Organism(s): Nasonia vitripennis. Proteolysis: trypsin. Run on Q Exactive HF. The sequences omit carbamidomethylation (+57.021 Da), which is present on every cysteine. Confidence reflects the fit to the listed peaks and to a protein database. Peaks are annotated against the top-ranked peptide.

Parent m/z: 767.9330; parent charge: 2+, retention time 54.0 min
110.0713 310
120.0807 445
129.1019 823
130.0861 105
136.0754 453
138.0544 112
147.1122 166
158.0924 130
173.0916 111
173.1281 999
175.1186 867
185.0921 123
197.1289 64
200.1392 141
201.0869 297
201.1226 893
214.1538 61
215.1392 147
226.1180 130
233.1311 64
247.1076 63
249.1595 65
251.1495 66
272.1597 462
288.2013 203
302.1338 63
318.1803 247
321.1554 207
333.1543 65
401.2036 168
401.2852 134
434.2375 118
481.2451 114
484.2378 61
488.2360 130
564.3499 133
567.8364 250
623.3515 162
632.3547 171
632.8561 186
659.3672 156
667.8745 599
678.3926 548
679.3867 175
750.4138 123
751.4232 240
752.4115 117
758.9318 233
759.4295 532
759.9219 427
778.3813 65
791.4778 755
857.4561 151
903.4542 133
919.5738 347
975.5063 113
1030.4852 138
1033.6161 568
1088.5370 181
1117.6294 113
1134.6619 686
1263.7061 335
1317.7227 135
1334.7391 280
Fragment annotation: imm(Y) (136.08), y1-NH3 (158.09), internal AE-CO (173.09), a2 (173.13), y1 (175.12), internal AE (201.09), b2 (201.12), b3 (272.16), y2 (288.20), internal AET (302.13), b4 (401.20), y3 (401.29), b5-H2O (484.24), y4 (564.35), y9^2+ (567.84), y10-H2O^2+ (623.35), y10^2+ (632.35), y10^2+ 13C (632.86), y11-NH3^2+ (659.37), y11^2+ (667.87), y5 (678.39), p-H2O^2+ (758.93), y6 (791.48), y7 (919.57), y8 (1033.62), y9-NH3 (1117.63), y9 (1134.66), y10 (1263.71), y11-NH3 (1317.72), y11 (1334.74)
Proposed peptides:
  SLAETNKLNYILR | 0.99
Theoretical neutral mass: 1533.8515 Da; Error: -0.0 ppm; Matched intensity: 63%; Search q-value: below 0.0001; Neutral mass: 1533.851 Da